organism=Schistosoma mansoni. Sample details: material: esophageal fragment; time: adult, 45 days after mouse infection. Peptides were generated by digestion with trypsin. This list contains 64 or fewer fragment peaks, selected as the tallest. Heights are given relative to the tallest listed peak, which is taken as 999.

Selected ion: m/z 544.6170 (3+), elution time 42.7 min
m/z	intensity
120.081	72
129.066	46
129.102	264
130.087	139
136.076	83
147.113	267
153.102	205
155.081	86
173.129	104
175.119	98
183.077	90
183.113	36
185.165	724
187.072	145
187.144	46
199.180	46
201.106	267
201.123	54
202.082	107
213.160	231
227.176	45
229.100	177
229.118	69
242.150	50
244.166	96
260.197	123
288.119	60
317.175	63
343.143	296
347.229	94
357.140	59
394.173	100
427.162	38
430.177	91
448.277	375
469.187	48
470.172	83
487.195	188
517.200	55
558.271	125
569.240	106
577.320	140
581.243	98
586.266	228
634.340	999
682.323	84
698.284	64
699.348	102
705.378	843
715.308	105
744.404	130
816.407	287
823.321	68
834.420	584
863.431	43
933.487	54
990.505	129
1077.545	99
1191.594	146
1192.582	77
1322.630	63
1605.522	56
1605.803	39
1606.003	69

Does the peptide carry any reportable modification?
Negative.

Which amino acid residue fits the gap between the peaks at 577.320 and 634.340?
A difference of 57.020 is observed; it matches glycine (G), residue mass 57.021.

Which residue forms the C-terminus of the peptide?
Lysine (K).

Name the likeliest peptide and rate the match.
VLPMNSGVEAGETSIK, probability 0.99

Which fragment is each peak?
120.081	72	n/a
129.066	46	int AG
129.102	264	y1-H2O
130.087	139	y1-NH3
136.076	83	n/a
147.113	267	y1
153.102	205	n/a
155.081	86	n/a
173.129	104	int SI-CO
175.119	98	n/a
183.077	90	n/a
183.113	36	int SI-H2O
185.165	724	a2
187.072	145	int GE
187.144	46	n/a
199.180	46	n/a
201.106	267	int PM-CO
201.123	54	int SI
202.082	107	int NS
213.160	231	b2
227.176	45	n/a
229.100	177	int PM
229.118	69	int VE
242.150	50	n/a
244.166	96	n/a
260.197	123	y2
288.119	60	int GET
317.175	63	n/a
343.143	296	int PMN
347.229	94	y3
357.140	59	n/a
394.173	100	n/a
427.162	38	n/a
430.177	91	int PMNS
448.277	375	y4
469.187	48	n/a
470.172	83	n/a
487.195	188	int PMNSG
517.200	55	n/a
558.271	125	n/a
569.240	106	n/a
577.320	140	y5
581.243	98	n/a
586.266	228	int PMNSGV
634.340	999	y6
682.323	84	b7-NH3
698.284	64	n/a
699.348	102	b7
705.378	843	y7
715.308	105	n/a
744.404	130	n/a
816.407	287	y8-H2O
823.321	68	n/a
834.420	584	y8
863.431	43	n/a
933.487	54	y9
990.505	129	y10
1077.545	99	y11
1191.594	146	y12
1192.582	77	n/a
1322.630	63	y13
1605.522	56	n/a
1605.803	39	n/a
1606.003	69	n/a